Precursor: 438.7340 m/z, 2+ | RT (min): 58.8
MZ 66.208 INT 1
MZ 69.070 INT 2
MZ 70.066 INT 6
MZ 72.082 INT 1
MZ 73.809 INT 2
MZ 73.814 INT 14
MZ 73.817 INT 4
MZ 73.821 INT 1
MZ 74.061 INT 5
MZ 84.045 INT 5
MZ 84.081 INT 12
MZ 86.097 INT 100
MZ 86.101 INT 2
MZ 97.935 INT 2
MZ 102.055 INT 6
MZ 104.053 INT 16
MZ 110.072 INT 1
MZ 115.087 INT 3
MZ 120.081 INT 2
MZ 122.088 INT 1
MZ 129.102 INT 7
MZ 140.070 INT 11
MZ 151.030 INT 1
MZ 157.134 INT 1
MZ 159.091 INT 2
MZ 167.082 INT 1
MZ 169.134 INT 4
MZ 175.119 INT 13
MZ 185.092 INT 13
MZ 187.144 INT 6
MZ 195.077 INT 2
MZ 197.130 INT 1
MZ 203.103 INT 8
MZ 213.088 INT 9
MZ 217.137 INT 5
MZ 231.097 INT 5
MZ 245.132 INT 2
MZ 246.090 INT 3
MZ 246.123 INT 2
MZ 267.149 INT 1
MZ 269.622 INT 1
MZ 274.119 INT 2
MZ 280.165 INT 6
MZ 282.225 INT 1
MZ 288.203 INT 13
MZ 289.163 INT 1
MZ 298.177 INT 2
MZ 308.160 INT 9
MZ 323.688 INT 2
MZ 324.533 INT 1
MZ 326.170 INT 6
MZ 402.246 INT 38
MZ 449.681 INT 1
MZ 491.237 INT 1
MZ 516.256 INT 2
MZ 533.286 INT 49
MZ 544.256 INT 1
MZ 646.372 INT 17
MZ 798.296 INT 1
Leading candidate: ETIMNIR
Match probability: 98%
Mods: none; Formula: C36H65N11O12S; Calculated mass: 875.4535 Da; Backbone bonds with an ion: 5 of 6; Organism: Nematostella vectensis; Residues the ladder does not order: E1-T2
Ion assignments:
immonium T	74.061
immonium E-18	84.045
immonium L/I	86.097
a(1)	102.055
immonium M	104.053
y(1)	175.119
a(2)	203.103
b(2)-18	213.088
internal IM-28	217.137
b(2)	231.097
internal IM	245.132
internal MN	246.090
y(4)^2	267.149
y(2)	288.203
y(5)^2	323.688
b(3)-18	326.170
y(3)	402.246
y(4)-17	516.256
y(4)	533.286
y(5)	646.372

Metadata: In terms of species, the sample is from Nematostella vectensis. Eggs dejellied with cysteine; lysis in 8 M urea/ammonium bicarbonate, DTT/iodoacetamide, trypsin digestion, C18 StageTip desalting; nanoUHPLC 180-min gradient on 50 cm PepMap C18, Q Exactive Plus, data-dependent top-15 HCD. Peptides were generated by digestion with trypsin. Fragmentation by HCD.